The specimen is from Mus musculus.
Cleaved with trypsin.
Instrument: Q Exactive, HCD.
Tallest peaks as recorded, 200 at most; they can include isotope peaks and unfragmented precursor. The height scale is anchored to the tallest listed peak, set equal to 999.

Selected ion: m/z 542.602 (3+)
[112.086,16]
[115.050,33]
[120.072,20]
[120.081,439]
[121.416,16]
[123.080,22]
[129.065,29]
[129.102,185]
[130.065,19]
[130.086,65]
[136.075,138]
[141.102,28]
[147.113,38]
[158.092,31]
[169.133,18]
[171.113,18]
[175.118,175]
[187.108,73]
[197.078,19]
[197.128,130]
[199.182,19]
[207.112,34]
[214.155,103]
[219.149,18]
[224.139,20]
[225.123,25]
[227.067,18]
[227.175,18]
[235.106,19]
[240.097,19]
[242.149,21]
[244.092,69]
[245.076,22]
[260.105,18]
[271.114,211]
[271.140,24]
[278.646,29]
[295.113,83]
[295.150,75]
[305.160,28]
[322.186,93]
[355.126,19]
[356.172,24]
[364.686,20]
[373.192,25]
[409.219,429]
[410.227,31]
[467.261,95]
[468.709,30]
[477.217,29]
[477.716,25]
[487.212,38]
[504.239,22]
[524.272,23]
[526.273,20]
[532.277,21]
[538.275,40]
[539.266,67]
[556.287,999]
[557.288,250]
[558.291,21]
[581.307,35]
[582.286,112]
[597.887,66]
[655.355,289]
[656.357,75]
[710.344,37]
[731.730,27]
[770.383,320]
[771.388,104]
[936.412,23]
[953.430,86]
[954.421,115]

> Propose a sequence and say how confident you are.
QLK[+114.0429]DEQDVFSFR (0.99)

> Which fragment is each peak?
556.287 y4+
120.081 imm F
409.219 y3+
770.383 y6+
655.355 y5+
557.288 y4+ M+1
175.118 y1+
954.421 b7-NH3+
582.286 b4-NH3+
771.388 y6+ M+1
214.155 a2+
467.261 b3-NH3+
322.186 y2+
953.430 b7-H2O+
656.357 y5+ M+1
244.092 int QD
538.275 y4-H2O+
487.212 int K[+114.0429]DE
710.344 b5-H2O+
581.307 b4-H2O+
207.112 int FS-CO
158.092 y1-NH3+
477.217 b7-H2O++
278.646 y4++
305.160 y2-NH3+
225.123 b2-NH3+
477.716 b7-H2O++ M+1
356.172 b5-NH3++
245.076 int DE
558.291 y4+ M+2
242.149 b2+
224.139 b2-H2O+
235.106 int FS
227.067 int DE-H2O
112.086 imm R-NH3

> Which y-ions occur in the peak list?
y1, y2, y3, y4, y5 and y6.

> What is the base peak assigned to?
The peak at m/z 556.287 is the ion y4+, which here means the last 4 residues (FSFR), charge 1+.

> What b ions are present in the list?
b2.